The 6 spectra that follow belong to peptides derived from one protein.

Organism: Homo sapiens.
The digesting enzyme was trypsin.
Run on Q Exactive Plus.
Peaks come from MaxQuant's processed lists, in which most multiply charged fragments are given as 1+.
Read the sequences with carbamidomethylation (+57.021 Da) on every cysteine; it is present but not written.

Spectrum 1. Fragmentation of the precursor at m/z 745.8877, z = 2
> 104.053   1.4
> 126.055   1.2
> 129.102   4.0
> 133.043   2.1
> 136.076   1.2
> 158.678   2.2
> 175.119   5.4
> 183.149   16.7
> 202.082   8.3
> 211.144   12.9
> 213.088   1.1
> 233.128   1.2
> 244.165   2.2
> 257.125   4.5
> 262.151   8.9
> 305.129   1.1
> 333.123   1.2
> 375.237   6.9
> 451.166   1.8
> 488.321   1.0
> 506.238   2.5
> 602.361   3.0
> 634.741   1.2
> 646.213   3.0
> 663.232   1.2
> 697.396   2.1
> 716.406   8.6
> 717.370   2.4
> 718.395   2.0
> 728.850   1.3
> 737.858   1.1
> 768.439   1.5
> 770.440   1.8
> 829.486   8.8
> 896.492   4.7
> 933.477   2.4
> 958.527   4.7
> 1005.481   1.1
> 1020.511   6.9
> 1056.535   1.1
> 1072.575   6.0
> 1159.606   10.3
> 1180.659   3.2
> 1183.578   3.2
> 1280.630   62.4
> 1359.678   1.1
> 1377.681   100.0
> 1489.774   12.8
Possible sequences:
- LPPYSSQLVMAER (0.99)
Fragment annotation:
> 104.053   1.4 immonium M
> 126.055   1.2 ?
> 129.102   4.0 ?
> 133.043   2.1 ?
> 136.076   1.2 immonium Y
> 158.678   2.2 ?
> 175.119   5.4 y1
> 183.149   16.7 a2
> 202.082   8.3 ?
> 211.144   12.9 b2
> 213.088   1.1 ?
> 233.128   1.2 ?
> 244.165   2.2 ?
> 257.125   4.5 ?
> 262.151   8.9 ?
> 305.129   1.1 ?
> 333.123   1.2 ?
> 375.237   6.9 ?
> 451.166   1.8 ?
> 488.321   1.0 ?
> 506.238   2.5 y4
> 602.361   3.0 ?
> 634.741   1.2 ?
> 646.213   3.0 ?
> 663.232   1.2 ?
> 697.396   2.1 ?
> 716.406   8.6 ?
> 717.370   2.4 ?
> 718.395   2.0 y6
> 728.850   1.3 ?
> 737.858   1.1 ?
> 768.439   1.5 ?
> 770.440   1.8 ?
> 829.486   8.8 ?
> 896.492   4.7 ?
> 933.477   2.4 y8
> 958.527   4.7 ?
> 1005.481   1.1 ?
> 1020.511   6.9 y9
> 1056.535   1.1 ?
> 1072.575   6.0 ?
> 1159.606   10.3 ?
> 1180.659   3.2 ?
> 1183.578   3.2 y10
> 1280.630   62.4 y11
> 1359.678   1.1 y12-H2O
> 1377.681   100.0 y12
> 1489.774   12.8 ?

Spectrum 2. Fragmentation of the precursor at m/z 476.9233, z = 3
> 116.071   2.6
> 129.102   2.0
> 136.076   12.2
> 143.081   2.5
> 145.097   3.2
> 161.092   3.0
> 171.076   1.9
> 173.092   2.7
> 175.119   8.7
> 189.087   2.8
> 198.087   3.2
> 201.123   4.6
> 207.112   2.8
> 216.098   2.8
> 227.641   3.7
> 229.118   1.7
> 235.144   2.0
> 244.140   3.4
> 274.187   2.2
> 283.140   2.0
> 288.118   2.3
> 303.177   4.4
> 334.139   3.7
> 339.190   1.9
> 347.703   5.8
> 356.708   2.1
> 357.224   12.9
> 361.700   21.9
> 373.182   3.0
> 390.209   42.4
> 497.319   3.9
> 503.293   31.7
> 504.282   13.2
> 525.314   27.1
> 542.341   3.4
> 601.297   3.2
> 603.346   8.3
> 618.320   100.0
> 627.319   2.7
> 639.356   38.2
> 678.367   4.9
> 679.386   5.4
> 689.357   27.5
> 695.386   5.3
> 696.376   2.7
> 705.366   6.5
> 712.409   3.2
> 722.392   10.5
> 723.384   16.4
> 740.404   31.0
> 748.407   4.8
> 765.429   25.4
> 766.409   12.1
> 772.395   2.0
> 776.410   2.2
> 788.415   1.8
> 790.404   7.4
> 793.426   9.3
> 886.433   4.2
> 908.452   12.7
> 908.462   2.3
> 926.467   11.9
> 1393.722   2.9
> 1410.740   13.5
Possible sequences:
- SRLPANTADISQR (0.99)
Fragment annotation:
> 116.071   2.6 ?
> 129.102   2.0 ?
> 136.076   12.2 ?
> 143.081   2.5 ?
> 145.097   3.2 int. TA-CO
> 161.092   3.0 ?
> 171.076   1.9 ?
> 173.092   2.7 int. TA
> 175.119   8.7 y1
> 189.087   2.8 ?
> 198.087   3.2 int. NT-H2O
> 201.123   4.6 int. IS
> 207.112   2.8 ?
> 216.098   2.8 int. NT
> 227.641   3.7 b4^2+
> 229.118   1.7 int. DI
> 235.144   2.0 ?
> 244.140   3.4 b2
> 274.187   2.2 ?
> 283.140   2.0 int. PAN
> 288.118   2.3 int. TAD
> 303.177   4.4 y2
> 334.139   3.7 ?
> 339.190   1.9 ?
> 347.703   5.8 ?
> 356.708   2.1 ?
> 357.224   12.9 b3
> 361.700   21.9 b7-H2O^2+
> 373.182   3.0 y3-NH3
> 390.209   42.4 y3
> 497.319   3.9 a5
> 503.293   31.7 y4
> 504.282   13.2 ?
> 525.314   27.1 b5
> 542.341   3.4 ?
> 601.297   3.2 y5-NH3
> 603.346   8.3 ?
> 618.320   100.0 y5
> 627.319   2.7 ?
> 639.356   38.2 b6
> 678.367   4.9 ?
> 679.386   5.4 ?
> 689.357   27.5 y6
> 695.386   5.3 ?
> 696.376   2.7 ?
> 705.366   6.5 ?
> 712.409   3.2 a7
> 722.392   10.5 b7-H2O
> 723.384   16.4 b7-NH3
> 740.404   31.0 b7
> 748.407   4.8 ?
> 765.429   25.4 ?
> 766.409   12.1 ?
> 772.395   2.0 y7-H2O
> 776.410   2.2 ?
> 788.415   1.8 ?
> 790.404   7.4 y7
> 793.426   9.3 b8-H2O
> 886.433   4.2 y8-H2O
> 908.452   12.7 ?
> 908.462   2.3 b9-H2O
> 926.467   11.9 b9
> 1393.722   2.9 ?
> 1410.740   13.5 ?

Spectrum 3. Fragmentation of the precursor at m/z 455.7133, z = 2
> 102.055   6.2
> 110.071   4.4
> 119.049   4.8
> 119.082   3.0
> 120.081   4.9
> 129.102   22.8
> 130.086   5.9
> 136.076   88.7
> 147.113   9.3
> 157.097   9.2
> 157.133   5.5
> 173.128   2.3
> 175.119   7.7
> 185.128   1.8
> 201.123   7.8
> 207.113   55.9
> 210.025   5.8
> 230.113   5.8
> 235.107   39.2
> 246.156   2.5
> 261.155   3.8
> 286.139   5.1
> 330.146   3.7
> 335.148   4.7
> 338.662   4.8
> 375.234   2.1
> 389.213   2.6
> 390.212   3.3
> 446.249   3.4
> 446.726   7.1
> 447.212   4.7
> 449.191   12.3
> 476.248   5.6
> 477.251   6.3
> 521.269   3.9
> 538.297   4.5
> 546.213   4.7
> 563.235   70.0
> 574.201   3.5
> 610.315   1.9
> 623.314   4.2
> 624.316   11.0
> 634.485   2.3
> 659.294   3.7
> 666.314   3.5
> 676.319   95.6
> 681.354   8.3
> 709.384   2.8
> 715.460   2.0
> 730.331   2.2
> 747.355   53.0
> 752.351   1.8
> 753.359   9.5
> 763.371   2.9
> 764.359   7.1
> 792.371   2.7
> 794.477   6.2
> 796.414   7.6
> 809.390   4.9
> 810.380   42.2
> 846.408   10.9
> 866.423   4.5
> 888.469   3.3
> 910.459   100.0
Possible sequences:
- YAINNCR (0.99)
Fragment annotation:
> 102.055   6.2 ?
> 110.071   4.4 ?
> 119.049   4.8 ?
> 119.082   3.0 ?
> 120.081   4.9 ?
> 129.102   22.8 ?
> 130.086   5.9 ?
> 136.076   88.7 immonium Y
> 147.113   9.3 ?
> 157.097   9.2 ?
> 157.133   5.5 int. AI-CO
> 173.128   2.3 ?
> 175.119   7.7 y1
> 185.128   1.8 int. AI
> 201.123   7.8 ?
> 207.113   55.9 a2
> 210.025   5.8 ?
> 230.113   5.8 ?
> 235.107   39.2 b2
> 246.156   2.5 ?
> 261.155   3.8 ?
> 286.139   5.1 ?
> 330.146   3.7 y5-NH3^2+
> 335.148   4.7 y2
> 338.662   4.8 y5^2+
> 375.234   2.1 ?
> 389.213   2.6 ?
> 390.212   3.3 ?
> 446.249   3.4 ?
> 446.726   7.1 ?
> 447.212   4.7 ?
> 449.191   12.3 y3
> 476.248   5.6 ?
> 477.251   6.3 ?
> 521.269   3.9 ?
> 538.297   4.5 ?
> 546.213   4.7 y4-NH3
> 563.235   70.0 y4
> 574.201   3.5 ?
> 610.315   1.9 ?
> 623.314   4.2 ?
> 624.316   11.0 ?
> 634.485   2.3 ?
> 659.294   3.7 y5-NH3
> 666.314   3.5 ?
> 676.319   95.6 y5
> 681.354   8.3 ?
> 709.384   2.8 ?
> 715.460   2.0 ?
> 730.331   2.2 y6-NH3
> 747.355   53.0 y6
> 752.351   1.8 ?
> 753.359   9.5 ?
> 763.371   2.9 ?
> 764.359   7.1 ?
> 792.371   2.7 ?
> 794.477   6.2 ?
> 796.414   7.6 ?
> 809.390   4.9 ?
> 810.380   42.2 ?
> 846.408   10.9 ?
> 866.423   4.5 ?
> 888.469   3.3 ?
> 910.459   100.0 ?

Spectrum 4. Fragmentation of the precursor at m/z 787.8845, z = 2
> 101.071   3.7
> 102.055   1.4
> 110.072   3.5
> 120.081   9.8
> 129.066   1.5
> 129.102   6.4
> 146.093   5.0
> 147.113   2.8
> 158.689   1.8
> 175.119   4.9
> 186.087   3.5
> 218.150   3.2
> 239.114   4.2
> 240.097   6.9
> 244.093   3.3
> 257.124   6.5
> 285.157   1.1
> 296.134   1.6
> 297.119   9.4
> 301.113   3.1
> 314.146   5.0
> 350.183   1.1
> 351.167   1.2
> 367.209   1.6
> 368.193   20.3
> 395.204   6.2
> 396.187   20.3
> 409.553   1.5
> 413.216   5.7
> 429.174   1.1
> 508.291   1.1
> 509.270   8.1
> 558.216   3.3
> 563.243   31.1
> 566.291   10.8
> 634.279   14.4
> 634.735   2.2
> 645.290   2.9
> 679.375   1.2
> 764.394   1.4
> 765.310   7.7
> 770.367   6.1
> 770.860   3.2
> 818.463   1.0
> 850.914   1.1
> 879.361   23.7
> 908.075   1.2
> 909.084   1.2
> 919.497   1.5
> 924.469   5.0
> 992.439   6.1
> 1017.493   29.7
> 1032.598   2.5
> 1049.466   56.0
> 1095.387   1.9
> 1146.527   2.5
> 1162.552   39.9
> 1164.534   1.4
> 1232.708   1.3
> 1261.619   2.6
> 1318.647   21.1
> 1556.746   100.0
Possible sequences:
- QQGVLGLNMAPCMR (0.99)
Fragment annotation:
> 101.071   3.7 a1
> 102.055   1.4 ?
> 110.072   3.5 ?
> 120.081   9.8 ?
> 129.066   1.5 ?
> 129.102   6.4 ?
> 146.093   5.0 ?
> 147.113   2.8 ?
> 158.689   1.8 ?
> 175.119   4.9 y1
> 186.087   3.5 int. QG
> 218.150   3.2 ?
> 239.114   4.2 b2-H2O
> 240.097   6.9 b2-NH3
> 244.093   3.3 ?
> 257.124   6.5 b2
> 285.157   1.1 int. QGV
> 296.134   1.6 b3-H2O
> 297.119   9.4 b3-NH3
> 301.113   3.1 ?
> 314.146   5.0 b3
> 350.183   1.1 ?
> 351.167   1.2 ?
> 367.209   1.6 ?
> 368.193   20.3 ?
> 395.204   6.2 b4-H2O
> 396.187   20.3 b4-NH3
> 409.553   1.5 ?
> 413.216   5.7 b4
> 429.174   1.1 ?
> 508.291   1.1 b5-H2O
> 509.270   8.1 b5-NH3
> 558.216   3.3 ?
> 563.243   31.1 y4
> 566.291   10.8 b6-NH3
> 634.279   14.4 y5
> 634.735   2.2 ?
> 645.290   2.9 ?
> 679.375   1.2 b7-NH3
> 764.394   1.4 ?
> 765.310   7.7 ?
> 770.367   6.1 ?
> 770.860   3.2 ?
> 818.463   1.0 ?
> 850.914   1.1 ?
> 879.361   23.7 y7
> 908.075   1.2 ?
> 909.084   1.2 ?
> 919.497   1.5 ?
> 924.469   5.0 ?
> 992.439   6.1 y8
> 1017.493   29.7 ?
> 1032.598   2.5 ?
> 1049.466   56.0 y9
> 1095.387   1.9 ?
> 1146.527   2.5 ?
> 1162.552   39.9 y10
> 1164.534   1.4 ?
> 1232.708   1.3 ?
> 1261.619   2.6 y11
> 1318.647   21.1 y12
> 1556.746   100.0 ?

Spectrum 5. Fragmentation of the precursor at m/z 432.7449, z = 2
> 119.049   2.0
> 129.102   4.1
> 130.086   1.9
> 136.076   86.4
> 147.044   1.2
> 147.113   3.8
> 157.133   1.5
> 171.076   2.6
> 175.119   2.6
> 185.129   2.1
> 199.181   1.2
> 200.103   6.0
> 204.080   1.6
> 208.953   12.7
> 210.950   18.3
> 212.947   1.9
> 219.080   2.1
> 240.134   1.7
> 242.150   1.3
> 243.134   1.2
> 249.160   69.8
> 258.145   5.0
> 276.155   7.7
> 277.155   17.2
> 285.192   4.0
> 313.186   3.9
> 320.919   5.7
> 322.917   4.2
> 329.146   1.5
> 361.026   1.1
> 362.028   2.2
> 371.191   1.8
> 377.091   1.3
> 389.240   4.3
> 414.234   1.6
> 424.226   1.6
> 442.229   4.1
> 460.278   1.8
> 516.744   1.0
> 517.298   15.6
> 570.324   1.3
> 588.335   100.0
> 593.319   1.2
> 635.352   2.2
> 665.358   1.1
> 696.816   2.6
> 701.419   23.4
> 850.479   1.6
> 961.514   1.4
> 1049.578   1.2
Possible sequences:
- YLAGALEK (0.99)
Fragment annotation:
> 119.049   2.0 ?
> 129.102   4.1 y1-H2O
> 130.086   1.9 y1-NH3
> 136.076   86.4 immonium Y
> 147.044   1.2 ?
> 147.113   3.8 y1
> 157.133   1.5 int. LA-CO
> 171.076   2.6 ?
> 175.119   2.6 ?
> 185.129   2.1 int. LA
> 199.181   1.2 ?
> 200.103   6.0 int. AGA
> 204.080   1.6 ?
> 208.953   12.7 ?
> 210.950   18.3 ?
> 212.947   1.9 ?
> 219.080   2.1 ?
> 240.134   1.7 ?
> 242.150   1.3 int. LAG
> 243.134   1.2 int. LE
> 249.160   69.8 a2
> 258.145   5.0 y2-H2O
> 276.155   7.7 y2
> 277.155   17.2 b2
> 285.192   4.0 ?
> 313.186   3.9 int. LAGA
> 320.919   5.7 ?
> 322.917   4.2 ?
> 329.146   1.5 ?
> 361.026   1.1 ?
> 362.028   2.2 ?
> 371.191   1.8 int. GALE
> 377.091   1.3 ?
> 389.240   4.3 y3
> 414.234   1.6 ?
> 424.226   1.6 ?
> 442.229   4.1 ?
> 460.278   1.8 y4
> 516.744   1.0 ?
> 517.298   15.6 y5
> 570.324   1.3 y6-H2O
> 588.335   100.0 y6
> 593.319   1.2 ?
> 635.352   2.2 ?
> 665.358   1.1 ?
> 696.816   2.6 ?
> 701.419   23.4 y7
> 850.479   1.6 ?
> 961.514   1.4 ?
> 1049.578   1.2 ?

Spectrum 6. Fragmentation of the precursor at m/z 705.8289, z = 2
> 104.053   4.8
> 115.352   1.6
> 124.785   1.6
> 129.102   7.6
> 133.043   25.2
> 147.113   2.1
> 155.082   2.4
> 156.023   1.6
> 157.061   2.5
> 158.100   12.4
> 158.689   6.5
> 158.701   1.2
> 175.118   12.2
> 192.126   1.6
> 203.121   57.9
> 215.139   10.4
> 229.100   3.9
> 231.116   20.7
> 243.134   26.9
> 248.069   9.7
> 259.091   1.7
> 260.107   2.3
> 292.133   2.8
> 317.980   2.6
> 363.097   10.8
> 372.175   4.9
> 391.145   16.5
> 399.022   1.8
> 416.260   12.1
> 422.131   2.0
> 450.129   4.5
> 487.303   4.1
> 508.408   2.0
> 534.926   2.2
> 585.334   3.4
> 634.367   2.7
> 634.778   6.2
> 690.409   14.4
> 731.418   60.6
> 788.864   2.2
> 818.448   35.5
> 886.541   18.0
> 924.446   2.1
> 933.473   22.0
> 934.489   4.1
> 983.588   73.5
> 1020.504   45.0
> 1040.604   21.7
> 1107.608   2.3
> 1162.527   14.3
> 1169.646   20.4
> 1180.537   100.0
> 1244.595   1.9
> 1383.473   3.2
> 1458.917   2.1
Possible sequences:
- MVCSDSPFAGALR (0.99)
Fragment annotation:
> 104.053   4.8 immonium M
> 115.352   1.6 ?
> 124.785   1.6 ?
> 129.102   7.6 ?
> 133.043   25.2 immonium C(cam)
> 147.113   2.1 ?
> 155.082   2.4 ?
> 156.023   1.6 ?
> 157.061   2.5 ?
> 158.100   12.4 ?
> 158.689   6.5 ?
> 158.701   1.2 ?
> 175.118   12.2 y1
> 192.126   1.6 ?
> 203.121   57.9 a2
> 215.139   10.4 ?
> 229.100   3.9 ?
> 231.116   20.7 b2
> 243.134   26.9 ?
> 248.069   9.7 int. CS
> 259.091   1.7 ?
> 260.107   2.3 int. VC
> 292.133   2.8 ?
> 317.980   2.6 ?
> 363.097   10.8 int. CSD
> 372.175   4.9 ?
> 391.145   16.5 b3
> 399.022   1.8 ?
> 416.260   12.1 y4
> 422.131   2.0 ?
> 450.129   4.5 int. CSDS
> 487.303   4.1 ?
> 508.408   2.0 ?
> 534.926   2.2 ?
> 585.334   3.4 ?
> 634.367   2.7 y6
> 634.778   6.2 ?
> 690.409   14.4 ?
> 731.418   60.6 y7
> 788.864   2.2 ?
> 818.448   35.5 y8
> 886.541   18.0 ?
> 924.446   2.1 ?
> 933.473   22.0 y9
> 934.489   4.1 ?
> 983.588   73.5 ?
> 1020.504   45.0 y10
> 1040.604   21.7 ?
> 1107.608   2.3 ?
> 1162.527   14.3 y11-H2O
> 1169.646   20.4 ?
> 1180.537   100.0 y11
> 1244.595   1.9 ?
> 1383.473   3.2 ?
> 1458.917   2.1 ?

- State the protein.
  Probable E3 ubiquitin-protein ligase HERC1 (HERC1, Q15751).